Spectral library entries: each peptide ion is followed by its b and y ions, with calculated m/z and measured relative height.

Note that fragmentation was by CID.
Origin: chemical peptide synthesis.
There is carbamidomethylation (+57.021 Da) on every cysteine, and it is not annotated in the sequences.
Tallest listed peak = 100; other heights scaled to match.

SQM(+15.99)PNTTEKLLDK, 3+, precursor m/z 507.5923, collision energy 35
{147.11, 1} "y1"
{188.12, 1} "y3(2+)"
{216.10, 15} "b2"
{244.66, 1} "y4(2+)"
{262.14, 1} "y2"
{308.71, 1} "y5(2+)"
{363.13, 4} "b3"
{373.23, 1} "y6(2+)"
{375.22, 1} "y3"
{423.75, 1} "y7(2+)"
{460.19, 1} "b4"
{474.27, 2} "y8(2+)"
{488.31, 2} "y4"
{517.23, 1} "b9(2+)"
{531.30, 2} "y9(2+)"
{573.78, 1} "b10(2+)"
{574.23, 1} "b5"
{579.82, 61} "y10(2+)"
{616.40, 1} "y5"
{630.32, 1} "b11(2+)"
{653.34, 100} "y11(2+)"
{675.28, 1} "b6"
{687.83, 4} "b12(2+)"
{745.45, 1} "y6"
{776.32, 1} "b7"
{846.49, 1} "y7"
{905.37, 1} "b8"
{947.54, 1} "y8"
{1061.58, 1} "y9"
{1146.55, 1} "b10"
{1158.64, 1} "y10"

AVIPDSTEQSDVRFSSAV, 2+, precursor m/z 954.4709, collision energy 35
{276.16, 1} "y3"
{284.20, 1} "b3"
{363.19, 1} "y4"
{381.25, 1} "b4"
{484.25, 1} "y9(2+)"
{496.28, 24} "b5"
{510.26, 3} "y5"
{548.28, 1} "y10(2+)"
{583.31, 2} "b6"
{663.32, 2} "y12(2+)"
{666.36, 10} "y6"
{684.36, 6} "b7"
{764.35, 3} "y14(2+)"
{765.43, 20} "y7"
{773.38, 6} "b14(2+)"
{812.88, 100} "y15(2+)"
{813.40, 100} "b8"
{816.90, 8} "b15(2+)"
{860.41, 6} "b16(2+)"
{869.42, 22} "y16(2+)"
{880.45, 7} "y8"
{895.93, 12} "b17(2+)"
{941.46, 3} "b9"
{967.48, 4} "y9"
{1028.49, 2} "b10"
{1095.54, 3} "y10"
{1143.52, 5} "b11"
{1224.59, 3} "y11"
{1242.58, 5} "b12"
{1325.63, 2} "y12"
{1398.69, 3} "b13"
{1412.67, 2} "y13"
{1527.69, 1} "y14"
{1545.75, 1} "b14"
{1624.74, 8} "y15"
{1632.79, 1} "b15"
{1719.82, 1} "b16"
{1737.83, 1} "y16"

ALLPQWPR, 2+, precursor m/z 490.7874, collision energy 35
{175.12, 1} "y1"
{185.13, 19} "b2"
{272.17, 5} "y2"
{293.66, 1} "y4(2+)"
{298.21, 31} "b3"
{342.18, 47} "y5(2+)"
{395.27, 3} "b4"
{398.73, 62} "y6(2+)"
{455.27, 1} "y7(2+)"
{458.25, 4} "y3"
{523.32, 2} "b5"
{586.31, 1} "y4"
{683.36, 100} "y5"
{709.40, 5} "b6"
{796.45, 13} "y6"
{806.46, 1} "b7"

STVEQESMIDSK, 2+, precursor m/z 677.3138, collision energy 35
{234.14, 30} "y2"
{288.16, 5} "b3"
{349.17, 83} "y3"
{405.19, 1} "y7(2+)"
{417.20, 21} "b4"
{462.26, 47} "y4"
{469.22, 5} "y8(2+)"
{533.74, 8} "y9(2+)"
{545.26, 18} "b5"
{583.27, 100} "y10(2+)"
{593.30, 32} "y5"
{633.80, 5} "y11(2+)"
{680.33, 4} "y6"
{761.33, 11} "b7"
{809.37, 73} "y7"
{892.37, 24} "b8"
{937.43, 85} "y8"
{1005.46, 68} "b9"
{1066.47, 100} "y9"
{1120.48, 40} "b10"
{1165.54, 31} "y10"
{1207.51, 9} "b11"
{1266.59, 1} "y11"

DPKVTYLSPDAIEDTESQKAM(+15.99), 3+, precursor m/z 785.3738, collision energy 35
{237.09, 5} "y2"
{247.13, 1} "y4(2+)"
{271.15, 5} "b5(2+)"
{290.64, 1} "y5(2+)"
{341.18, 3} "b3"
{355.16, 2} "y6(2+)"
{365.19, 11} "y3"
{409.23, 3} "b7(2+)"
{440.25, 4} "b4"
{452.74, 4} "b8(2+)"
{463.20, 4} "y8(2+)"
{493.24, 10} "y4"
{501.27, 6} "b9(2+)"
{541.30, 6} "b5"
{580.28, 38} "y5"
{584.26, 5} "y10(2+)"
{594.30, 11} "b11(2+)"
{619.78, 2} "y11(2+)"
{650.84, 23} "b12(2+)"
{677.30, 3} "y12(2+)"
{704.36, 10} "b6"
{709.32, 24} "y6"
{715.36, 17} "b13(2+)"
{725.82, 19} "y13(2+)"
{769.34, 22} "y14(2+)"
{772.88, 7} "b14(2+)"
{810.37, 9} "y7"
{817.45, 25} "b7"
{823.40, 11} "b15(2+)"
{825.88, 7} "y15(2+)"
{887.92, 39} "b16(2+)"
{904.48, 22} "b8"
{907.41, 11} "y16(2+)"
{925.39, 20} "y8"
{931.44, 19} "b17(2+)"
{957.94, 26} "y17(2+)"
{995.47, 29} "b18(2+)"
{1001.53, 4} "b9"
{1007.47, 5} "y18(2+)"
{1054.44, 21} "y9"
{1059.52, 43} "b19(2+)"
{1071.52, 43} "y19(2+)"
{1095.03, 100} "b20(2+)"
{1116.56, 3} "b10"
{1167.52, 4} "y10"
{1187.59, 13} "b11"
{1238.56, 1} "y11"
{1300.68, 8} "b12"
{1353.58, 1} "y12"
{1429.72, 2} "b13"
{1450.64, 1} "y13"
{1537.67, 1} "y14"
{1544.75, 1} "b14"
{1645.80, 1} "b15"

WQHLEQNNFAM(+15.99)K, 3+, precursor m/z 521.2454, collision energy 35
{147.11, 1} "y1"
{147.58, 1} "y2(2+)"
{183.10, 1} "y3(2+)"
{226.61, 2} "b3(2+)"
{256.63, 3} "y4(2+)"
{283.15, 1} "b4(2+)"
{294.15, 9} "y2"
{313.65, 3} "y5(2+)"
{315.15, 3} "b2"
{347.67, 8} "b5(2+)"
{365.19, 57} "y3"
{370.67, 12} "y6(2+)"
{411.70, 18} "b6(2+)"
{434.70, 19} "y7(2+)"
{452.20, 13} "b3"
{468.72, 19} "b7(2+)"
{499.22, 5} "y8(2+)"
{512.25, 100} "y4"
{525.74, 3} "b8(2+)"
{555.77, 9} "y9(2+)"
{565.29, 7} "b4"
{599.28, 26} "b9(2+)"
{624.30, 14} "y10(2+)"
{626.30, 36} "y5"
{634.79, 3} "b10(2+)"
{688.32, 17} "y11(2+)"
{694.33, 21} "b5"
{708.31, 21} "b11(2+)"
{740.34, 26} "y6"
{822.39, 7} "b6"
{868.40, 6} "y7"
{936.43, 4} "b7"
{997.44, 1} "y8"
{1050.48, 1} "b8"
{1110.52, 1} "y9"
{1197.54, 1} "b9"
{1268.58, 1} "b10"

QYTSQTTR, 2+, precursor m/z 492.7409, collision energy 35
{175.12, 22} "y1"
{253.14, 1} "y4(2+)"
{276.17, 36} "y2"
{292.13, 24} "b2"
{347.18, 38} "y6(2+)"
{377.21, 68} "y3"
{393.18, 100} "b3"
{505.27, 41} "y4"
{592.30, 54} "y5"
{608.27, 21} "b5"
{693.35, 51} "y6"
{709.32, 3} "b6"
{810.36, 7} "b7"
{856.42, 9} "y7"